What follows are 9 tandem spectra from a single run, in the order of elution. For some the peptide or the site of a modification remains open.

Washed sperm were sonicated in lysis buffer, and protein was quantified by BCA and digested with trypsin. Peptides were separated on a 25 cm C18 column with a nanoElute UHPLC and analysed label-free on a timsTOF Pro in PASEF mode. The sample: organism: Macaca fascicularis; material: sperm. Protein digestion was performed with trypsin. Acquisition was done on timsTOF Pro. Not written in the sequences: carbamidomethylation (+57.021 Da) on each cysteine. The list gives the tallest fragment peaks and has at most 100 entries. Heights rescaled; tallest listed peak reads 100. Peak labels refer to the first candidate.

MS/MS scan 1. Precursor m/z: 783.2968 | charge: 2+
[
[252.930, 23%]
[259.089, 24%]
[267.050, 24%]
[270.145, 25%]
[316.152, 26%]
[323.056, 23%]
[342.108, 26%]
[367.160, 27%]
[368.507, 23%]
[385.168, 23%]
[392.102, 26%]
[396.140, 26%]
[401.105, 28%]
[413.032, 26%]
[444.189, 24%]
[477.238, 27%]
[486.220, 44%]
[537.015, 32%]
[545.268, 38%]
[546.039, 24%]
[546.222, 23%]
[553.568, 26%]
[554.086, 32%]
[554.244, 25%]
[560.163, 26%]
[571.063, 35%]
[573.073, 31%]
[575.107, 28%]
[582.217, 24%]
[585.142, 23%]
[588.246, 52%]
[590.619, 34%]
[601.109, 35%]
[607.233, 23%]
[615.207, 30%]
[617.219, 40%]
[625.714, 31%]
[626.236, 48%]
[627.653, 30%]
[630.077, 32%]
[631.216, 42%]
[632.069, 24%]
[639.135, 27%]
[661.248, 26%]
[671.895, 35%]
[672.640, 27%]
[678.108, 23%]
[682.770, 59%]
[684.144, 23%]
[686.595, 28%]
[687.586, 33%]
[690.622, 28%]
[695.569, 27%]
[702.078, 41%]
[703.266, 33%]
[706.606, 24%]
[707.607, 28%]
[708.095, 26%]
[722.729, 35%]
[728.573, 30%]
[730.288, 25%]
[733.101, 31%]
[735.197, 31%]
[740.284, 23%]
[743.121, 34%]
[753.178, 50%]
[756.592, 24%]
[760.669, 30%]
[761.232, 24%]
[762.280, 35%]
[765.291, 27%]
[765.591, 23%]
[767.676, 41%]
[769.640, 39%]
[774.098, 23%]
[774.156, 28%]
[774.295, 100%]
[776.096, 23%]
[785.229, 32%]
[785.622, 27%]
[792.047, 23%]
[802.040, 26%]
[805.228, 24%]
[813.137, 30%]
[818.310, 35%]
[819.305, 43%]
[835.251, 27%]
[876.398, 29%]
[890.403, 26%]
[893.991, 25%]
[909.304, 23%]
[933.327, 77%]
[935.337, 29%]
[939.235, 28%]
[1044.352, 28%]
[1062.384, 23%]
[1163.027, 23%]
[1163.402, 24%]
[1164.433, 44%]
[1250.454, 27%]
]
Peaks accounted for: y5 = 588.25, y7 = 818.31, y8 = 933.33, y9 = 1062.38, y10++ = 582.22, y11 = 1250.45, b3 = 316.15, y9-H2O = 1044.35, y11-NH3++ = 617.22, b4-H2O = 385.17, b5-H2O = 486.22, b7-H2O = 730.29, prec-H2O++ = 774.30
Putative IDs:
* SDLSTEDDDSGHCK | 0.80
Measured neutral mass: 1564.579 Da

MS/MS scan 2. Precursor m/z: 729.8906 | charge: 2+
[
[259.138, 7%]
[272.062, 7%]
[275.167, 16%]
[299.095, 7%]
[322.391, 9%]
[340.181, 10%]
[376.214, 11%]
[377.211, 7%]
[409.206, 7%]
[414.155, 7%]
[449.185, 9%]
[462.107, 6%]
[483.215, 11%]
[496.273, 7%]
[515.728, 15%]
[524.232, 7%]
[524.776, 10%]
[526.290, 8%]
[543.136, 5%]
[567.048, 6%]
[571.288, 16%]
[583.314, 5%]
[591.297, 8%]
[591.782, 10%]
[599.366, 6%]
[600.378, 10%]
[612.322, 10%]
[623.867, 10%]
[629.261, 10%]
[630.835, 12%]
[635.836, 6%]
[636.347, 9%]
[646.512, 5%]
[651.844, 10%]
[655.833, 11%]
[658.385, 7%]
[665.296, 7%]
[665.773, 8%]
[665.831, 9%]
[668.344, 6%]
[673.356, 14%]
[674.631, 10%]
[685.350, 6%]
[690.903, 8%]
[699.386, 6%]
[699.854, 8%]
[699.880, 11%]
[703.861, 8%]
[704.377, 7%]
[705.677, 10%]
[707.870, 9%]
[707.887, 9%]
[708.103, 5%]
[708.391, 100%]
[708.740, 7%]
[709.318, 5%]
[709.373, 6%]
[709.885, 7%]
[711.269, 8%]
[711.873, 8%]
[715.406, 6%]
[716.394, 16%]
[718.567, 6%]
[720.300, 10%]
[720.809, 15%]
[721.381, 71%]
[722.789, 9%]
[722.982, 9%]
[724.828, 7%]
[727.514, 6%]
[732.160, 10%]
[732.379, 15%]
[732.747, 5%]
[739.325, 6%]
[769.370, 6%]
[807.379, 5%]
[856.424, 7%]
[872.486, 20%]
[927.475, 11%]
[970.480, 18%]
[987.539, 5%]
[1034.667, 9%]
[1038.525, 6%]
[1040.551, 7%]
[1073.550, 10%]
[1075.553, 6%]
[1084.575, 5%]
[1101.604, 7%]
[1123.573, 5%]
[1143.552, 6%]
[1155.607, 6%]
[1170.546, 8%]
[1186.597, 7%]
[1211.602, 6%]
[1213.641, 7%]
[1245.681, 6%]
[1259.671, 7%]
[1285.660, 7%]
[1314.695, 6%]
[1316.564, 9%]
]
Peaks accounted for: y3 = 275.17, y4 = 376.21, y7 = 715.41, y10 = 1073.55, y12++ = 673.36, b8 = 970.48, b11-H2O++ = 612.32, prec-NH3++ = 721.38
Putative IDs:
* LTK[+43.0058]SDRPELTGAK | 0.40
* [+43.0058]-LTKSDRPELTGAK | 0.20
The peaks do not settle the modification site.
Measured neutral mass: 1457.767 Da

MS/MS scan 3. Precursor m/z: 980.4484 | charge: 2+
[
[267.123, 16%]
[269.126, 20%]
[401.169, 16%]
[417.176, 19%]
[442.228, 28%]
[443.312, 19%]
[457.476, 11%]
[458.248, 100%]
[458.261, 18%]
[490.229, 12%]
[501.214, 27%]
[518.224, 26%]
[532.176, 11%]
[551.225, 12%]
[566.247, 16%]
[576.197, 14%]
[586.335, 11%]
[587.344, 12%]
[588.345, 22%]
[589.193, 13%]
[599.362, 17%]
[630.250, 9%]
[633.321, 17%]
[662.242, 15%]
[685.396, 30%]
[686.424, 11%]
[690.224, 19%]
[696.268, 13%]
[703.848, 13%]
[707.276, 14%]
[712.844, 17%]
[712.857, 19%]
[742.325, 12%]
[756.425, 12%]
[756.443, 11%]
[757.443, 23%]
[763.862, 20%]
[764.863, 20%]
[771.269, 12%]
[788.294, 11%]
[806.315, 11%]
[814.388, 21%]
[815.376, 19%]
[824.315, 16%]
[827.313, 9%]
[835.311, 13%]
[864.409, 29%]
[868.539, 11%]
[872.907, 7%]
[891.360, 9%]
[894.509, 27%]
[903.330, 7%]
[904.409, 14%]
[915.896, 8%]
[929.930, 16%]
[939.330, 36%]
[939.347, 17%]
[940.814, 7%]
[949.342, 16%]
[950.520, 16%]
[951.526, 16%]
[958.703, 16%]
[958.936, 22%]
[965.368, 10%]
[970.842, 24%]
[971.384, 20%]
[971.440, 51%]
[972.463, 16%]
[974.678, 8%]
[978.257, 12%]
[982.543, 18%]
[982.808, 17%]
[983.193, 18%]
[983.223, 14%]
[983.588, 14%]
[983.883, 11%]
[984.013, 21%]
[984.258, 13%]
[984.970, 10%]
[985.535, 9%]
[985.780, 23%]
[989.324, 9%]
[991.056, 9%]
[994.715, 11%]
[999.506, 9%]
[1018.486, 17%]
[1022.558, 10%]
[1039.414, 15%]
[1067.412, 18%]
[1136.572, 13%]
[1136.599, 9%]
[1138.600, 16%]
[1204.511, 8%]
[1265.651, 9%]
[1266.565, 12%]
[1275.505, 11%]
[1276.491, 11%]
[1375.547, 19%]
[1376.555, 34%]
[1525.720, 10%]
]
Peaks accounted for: y3 = 458.25, y4 = 586.34, y5 = 685.40, y6 = 756.44, y8 = 950.52, y10 = 1136.60, y12++ = 712.84, y13 = 1525.72, y15++ = 864.41, y16++ = 929.93, b6 = 696.27, b7 = 824.32, b8 = 939.35, b10 = 1067.41, b12 = 1275.51, y12-H2O++ = 703.85, b4-H2O = 417.18, b5-H2O = 518.22, b7-H2O = 806.32, a10 = 1039.41, prec-H2O++ = 971.44, y8 iso1 = 951.53
Putative IDs:
* TMTTTCQDAGHAVKPWR | 0.99
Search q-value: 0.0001
Measured neutral mass: 1958.882 Da

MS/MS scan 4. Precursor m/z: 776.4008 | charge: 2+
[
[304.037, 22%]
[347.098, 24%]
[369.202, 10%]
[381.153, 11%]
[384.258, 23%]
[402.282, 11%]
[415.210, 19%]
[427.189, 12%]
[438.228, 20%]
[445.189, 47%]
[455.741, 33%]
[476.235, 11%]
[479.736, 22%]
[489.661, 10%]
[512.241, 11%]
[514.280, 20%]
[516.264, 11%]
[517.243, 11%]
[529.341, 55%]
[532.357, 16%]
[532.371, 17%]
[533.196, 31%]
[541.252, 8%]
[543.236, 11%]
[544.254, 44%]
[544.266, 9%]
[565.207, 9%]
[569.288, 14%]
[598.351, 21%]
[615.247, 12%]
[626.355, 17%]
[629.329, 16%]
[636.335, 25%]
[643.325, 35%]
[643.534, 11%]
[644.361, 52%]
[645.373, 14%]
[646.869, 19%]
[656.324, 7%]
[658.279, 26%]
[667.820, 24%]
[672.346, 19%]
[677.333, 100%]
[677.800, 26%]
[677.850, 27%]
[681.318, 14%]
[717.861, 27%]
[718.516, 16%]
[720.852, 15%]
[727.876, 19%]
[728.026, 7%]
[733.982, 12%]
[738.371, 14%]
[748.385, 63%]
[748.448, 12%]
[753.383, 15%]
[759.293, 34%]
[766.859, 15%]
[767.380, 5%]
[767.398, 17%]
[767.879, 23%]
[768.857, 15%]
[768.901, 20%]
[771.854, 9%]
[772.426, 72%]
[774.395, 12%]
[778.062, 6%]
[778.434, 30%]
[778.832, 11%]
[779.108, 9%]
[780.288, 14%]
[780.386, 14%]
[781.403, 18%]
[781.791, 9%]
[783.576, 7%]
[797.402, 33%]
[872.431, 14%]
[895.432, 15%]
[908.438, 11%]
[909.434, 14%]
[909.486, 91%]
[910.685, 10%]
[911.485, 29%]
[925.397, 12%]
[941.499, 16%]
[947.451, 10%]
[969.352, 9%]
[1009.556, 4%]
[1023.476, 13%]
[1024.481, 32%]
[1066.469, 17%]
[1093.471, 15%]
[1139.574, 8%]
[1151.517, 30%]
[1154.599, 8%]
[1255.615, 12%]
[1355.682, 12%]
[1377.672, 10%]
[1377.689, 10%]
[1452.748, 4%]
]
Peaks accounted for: y4 = 529.34, y5 = 644.36, y6 = 772.43, y7 = 909.49, y11++ = 677.33, y12 = 1452.75, b4 = 415.21, b5 = 544.27, b6 = 643.33, b7 = 780.39, b8 = 908.44, b9 = 1023.48, b9++ = 512.24, b10 = 1151.52, b12 = 1377.69, y3-NH3 = 384.26, y12-H2O++ = 717.86, a5 = 516.26, prec-H2O++ = 767.40, prec-NH3++ = 767.88, int(VTDE) = 445.19
Putative IDs:
* VVTDEVHQN[+0.9840]QILR | 0.99
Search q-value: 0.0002
Measured neutral mass: 1550.787 Da

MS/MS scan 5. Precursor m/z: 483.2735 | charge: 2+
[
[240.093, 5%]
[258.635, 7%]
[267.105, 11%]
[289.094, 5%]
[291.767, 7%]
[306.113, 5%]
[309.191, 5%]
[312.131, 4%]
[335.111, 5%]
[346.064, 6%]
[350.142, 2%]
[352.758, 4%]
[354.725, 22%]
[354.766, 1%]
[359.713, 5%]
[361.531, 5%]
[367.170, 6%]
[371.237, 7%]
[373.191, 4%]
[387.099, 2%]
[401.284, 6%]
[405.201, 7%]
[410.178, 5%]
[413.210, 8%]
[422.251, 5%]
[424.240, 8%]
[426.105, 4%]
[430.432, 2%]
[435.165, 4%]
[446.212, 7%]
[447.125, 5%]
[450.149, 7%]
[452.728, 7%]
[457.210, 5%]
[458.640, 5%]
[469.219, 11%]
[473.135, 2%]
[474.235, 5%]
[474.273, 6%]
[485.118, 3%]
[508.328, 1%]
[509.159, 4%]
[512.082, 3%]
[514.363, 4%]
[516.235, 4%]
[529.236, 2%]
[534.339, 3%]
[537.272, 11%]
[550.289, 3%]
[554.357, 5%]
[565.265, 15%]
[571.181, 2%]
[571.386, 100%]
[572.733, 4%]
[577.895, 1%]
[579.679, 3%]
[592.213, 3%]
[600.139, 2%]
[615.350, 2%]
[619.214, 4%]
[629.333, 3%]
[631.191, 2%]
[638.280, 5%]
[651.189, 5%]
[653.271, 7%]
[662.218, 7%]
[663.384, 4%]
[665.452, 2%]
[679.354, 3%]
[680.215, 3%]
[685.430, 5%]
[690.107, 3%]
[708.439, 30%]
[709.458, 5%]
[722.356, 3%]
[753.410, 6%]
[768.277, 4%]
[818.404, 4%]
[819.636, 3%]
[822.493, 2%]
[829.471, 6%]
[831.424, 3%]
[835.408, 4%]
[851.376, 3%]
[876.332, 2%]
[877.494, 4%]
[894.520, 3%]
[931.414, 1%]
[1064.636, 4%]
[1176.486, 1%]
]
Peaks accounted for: y3 = 401.28, y4 = 514.36, y5 = 571.39, y6 = 708.44, y6++ = 354.73, y8 = 894.52, b6 = 565.27, y5-NH3 = 554.36, y8-NH3 = 877.49, b3-H2O = 240.09, a6 = 537.27, prec-H2O++ = 474.27
Putative IDs:
* AGEHGLIIR | 0.98
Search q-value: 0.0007
Measured neutral mass: 964.532 Da

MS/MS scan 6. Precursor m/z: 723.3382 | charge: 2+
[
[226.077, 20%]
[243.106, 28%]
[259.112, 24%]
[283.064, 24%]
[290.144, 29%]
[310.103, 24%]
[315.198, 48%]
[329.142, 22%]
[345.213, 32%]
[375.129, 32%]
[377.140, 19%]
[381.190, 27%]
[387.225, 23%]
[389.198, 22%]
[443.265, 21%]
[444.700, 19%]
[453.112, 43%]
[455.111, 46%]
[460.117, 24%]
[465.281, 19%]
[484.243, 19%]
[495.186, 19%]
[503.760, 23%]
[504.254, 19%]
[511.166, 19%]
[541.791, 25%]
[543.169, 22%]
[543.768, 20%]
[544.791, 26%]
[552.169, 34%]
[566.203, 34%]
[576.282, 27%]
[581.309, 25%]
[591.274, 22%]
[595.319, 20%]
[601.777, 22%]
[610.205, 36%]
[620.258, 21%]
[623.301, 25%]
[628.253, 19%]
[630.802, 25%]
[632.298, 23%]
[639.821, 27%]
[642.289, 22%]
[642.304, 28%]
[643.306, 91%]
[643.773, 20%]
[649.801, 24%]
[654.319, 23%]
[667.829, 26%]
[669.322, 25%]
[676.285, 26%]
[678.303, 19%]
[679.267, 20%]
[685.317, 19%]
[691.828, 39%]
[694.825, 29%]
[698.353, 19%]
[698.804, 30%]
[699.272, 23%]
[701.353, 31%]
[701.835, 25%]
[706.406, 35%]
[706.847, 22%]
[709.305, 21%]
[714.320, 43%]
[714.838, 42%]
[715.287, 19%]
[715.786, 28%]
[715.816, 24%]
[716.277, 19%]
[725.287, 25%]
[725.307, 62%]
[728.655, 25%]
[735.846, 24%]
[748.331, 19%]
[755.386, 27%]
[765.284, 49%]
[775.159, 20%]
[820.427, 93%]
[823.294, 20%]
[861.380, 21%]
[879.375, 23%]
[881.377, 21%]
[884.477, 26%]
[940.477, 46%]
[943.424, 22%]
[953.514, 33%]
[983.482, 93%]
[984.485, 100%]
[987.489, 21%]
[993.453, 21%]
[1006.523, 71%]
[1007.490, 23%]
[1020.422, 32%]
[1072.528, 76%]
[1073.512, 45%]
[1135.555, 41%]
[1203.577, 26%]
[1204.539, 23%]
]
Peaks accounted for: y3 = 443.27, y6 = 820.43, y7 = 983.48, y9 = 1203.58, b2 = 243.11, b2-NH3 = 226.08, prec-H2O++ = 714.32, prec-NH3++ = 714.84, y7 iso1 = 984.49
Putative IDs:
* NQGYYDYVK[+43.0058]PR | 0.30
Measured neutral mass: 1444.662 Da

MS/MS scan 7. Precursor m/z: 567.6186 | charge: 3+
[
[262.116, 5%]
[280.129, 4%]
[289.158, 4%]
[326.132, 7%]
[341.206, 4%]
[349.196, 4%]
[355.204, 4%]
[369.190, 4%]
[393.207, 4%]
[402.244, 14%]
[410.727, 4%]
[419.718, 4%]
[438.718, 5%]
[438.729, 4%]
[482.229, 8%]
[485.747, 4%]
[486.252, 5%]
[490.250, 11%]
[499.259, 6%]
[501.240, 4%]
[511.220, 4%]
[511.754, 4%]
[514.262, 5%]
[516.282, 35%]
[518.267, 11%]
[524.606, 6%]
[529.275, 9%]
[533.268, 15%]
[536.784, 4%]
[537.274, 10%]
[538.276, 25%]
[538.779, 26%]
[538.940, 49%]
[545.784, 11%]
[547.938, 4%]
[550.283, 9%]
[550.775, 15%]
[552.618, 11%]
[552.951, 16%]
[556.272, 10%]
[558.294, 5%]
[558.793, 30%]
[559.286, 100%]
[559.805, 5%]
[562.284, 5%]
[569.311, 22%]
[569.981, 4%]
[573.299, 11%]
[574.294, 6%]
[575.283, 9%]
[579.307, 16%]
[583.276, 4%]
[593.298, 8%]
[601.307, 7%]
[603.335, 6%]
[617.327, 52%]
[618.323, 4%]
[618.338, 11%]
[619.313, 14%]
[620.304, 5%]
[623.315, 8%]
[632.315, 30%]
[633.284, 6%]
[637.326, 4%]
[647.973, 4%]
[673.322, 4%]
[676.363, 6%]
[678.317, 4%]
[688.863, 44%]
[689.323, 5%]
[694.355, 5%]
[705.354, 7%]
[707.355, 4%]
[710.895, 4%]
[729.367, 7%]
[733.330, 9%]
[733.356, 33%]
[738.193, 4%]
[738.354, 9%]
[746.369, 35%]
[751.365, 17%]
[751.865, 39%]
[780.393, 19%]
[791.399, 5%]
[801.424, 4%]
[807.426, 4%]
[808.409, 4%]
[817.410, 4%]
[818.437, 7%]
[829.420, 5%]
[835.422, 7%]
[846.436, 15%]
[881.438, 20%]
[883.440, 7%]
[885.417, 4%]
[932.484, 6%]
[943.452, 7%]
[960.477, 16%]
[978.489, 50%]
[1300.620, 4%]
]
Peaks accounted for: y2 = 289.16, y3 = 402.24, y4 = 516.28, y5 = 617.33, y6 = 780.39, y7 = 881.44, y8 = 978.49, y10++ = 632.32, y11++ = 688.86, b10++ = 593.30, y4-NH3 = 499.26, y8-H2O = 960.48, y9-H2O++ = 558.79, y9-NH3++ = 559.29, y10-H2O++ = 623.32, b6-H2O = 705.35, int(RPT) = 355.20, int(RPTY) = 518.27
Putative IDs:
* NLD[-18.0106]IERPTYTNLNR | 0.35
Measured neutral mass: 1699.834 Da

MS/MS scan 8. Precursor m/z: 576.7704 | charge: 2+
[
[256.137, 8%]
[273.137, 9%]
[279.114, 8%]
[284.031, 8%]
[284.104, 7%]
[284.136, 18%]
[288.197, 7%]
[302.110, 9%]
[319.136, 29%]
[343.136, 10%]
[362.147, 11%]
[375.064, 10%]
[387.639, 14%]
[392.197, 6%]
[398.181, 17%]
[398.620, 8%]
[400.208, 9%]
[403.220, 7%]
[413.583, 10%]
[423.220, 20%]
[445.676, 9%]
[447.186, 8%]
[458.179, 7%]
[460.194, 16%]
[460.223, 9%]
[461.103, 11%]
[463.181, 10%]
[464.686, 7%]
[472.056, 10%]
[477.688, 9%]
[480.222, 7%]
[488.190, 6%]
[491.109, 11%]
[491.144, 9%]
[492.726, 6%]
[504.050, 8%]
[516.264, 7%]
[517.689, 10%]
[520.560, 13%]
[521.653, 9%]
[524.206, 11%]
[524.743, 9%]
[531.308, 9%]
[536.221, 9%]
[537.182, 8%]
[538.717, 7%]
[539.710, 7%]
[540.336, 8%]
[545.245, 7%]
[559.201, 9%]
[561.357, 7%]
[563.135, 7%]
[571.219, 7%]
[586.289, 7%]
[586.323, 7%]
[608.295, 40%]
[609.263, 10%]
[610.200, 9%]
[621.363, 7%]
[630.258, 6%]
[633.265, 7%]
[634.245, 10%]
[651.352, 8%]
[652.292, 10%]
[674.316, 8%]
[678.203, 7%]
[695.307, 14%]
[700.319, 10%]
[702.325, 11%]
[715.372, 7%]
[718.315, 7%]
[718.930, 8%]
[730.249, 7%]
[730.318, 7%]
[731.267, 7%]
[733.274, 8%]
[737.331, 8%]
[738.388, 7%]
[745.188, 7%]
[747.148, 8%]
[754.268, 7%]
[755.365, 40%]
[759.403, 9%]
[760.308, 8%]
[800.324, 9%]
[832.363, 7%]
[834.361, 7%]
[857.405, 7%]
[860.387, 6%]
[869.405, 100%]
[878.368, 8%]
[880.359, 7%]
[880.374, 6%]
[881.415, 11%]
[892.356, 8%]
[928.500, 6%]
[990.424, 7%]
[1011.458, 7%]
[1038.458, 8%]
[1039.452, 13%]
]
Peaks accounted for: y3 = 423.22, y5 = 608.30, y6 = 755.37, y7 = 869.41, b2 = 284.14, b3 = 398.18, b4 = 545.25, b6 = 730.32, y8-NH3 = 1038.46, a6 = 702.33, int(NFG) = 319.14, int(FGQF) = 480.22
Putative IDs:
* PWNFGQFEK | 0.95
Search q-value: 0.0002
Measured neutral mass: 1151.526 Da

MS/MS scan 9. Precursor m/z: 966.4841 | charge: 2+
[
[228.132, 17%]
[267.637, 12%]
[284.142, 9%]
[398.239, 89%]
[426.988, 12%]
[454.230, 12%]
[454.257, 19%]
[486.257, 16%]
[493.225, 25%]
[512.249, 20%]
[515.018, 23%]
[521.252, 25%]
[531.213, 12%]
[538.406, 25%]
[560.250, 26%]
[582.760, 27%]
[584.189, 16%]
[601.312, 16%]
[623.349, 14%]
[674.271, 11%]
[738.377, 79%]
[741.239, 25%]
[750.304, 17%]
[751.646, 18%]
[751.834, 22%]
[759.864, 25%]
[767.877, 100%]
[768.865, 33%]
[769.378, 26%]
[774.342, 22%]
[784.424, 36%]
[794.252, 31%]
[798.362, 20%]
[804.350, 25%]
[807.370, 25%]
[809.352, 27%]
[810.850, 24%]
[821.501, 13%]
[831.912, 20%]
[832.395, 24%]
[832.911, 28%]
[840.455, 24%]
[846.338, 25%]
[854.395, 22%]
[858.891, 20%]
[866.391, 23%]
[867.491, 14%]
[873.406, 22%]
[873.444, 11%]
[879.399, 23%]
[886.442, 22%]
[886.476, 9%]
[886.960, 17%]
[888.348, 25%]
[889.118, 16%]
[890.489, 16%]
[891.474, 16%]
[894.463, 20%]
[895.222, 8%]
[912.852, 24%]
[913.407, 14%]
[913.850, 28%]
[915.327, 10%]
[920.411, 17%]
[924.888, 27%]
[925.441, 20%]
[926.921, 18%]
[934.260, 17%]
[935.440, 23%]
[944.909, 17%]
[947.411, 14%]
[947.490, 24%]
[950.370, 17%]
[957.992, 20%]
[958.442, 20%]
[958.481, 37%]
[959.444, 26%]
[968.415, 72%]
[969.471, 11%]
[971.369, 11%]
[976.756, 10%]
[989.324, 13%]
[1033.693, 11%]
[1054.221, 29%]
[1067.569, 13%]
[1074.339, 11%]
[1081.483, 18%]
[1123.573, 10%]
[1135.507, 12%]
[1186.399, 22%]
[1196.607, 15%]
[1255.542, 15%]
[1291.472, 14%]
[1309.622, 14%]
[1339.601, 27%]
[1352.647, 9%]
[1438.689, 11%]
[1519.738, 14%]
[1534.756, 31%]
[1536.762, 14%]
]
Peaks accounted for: no assignments
Putative IDs: not identified
Measured neutral mass: 1930.954 Da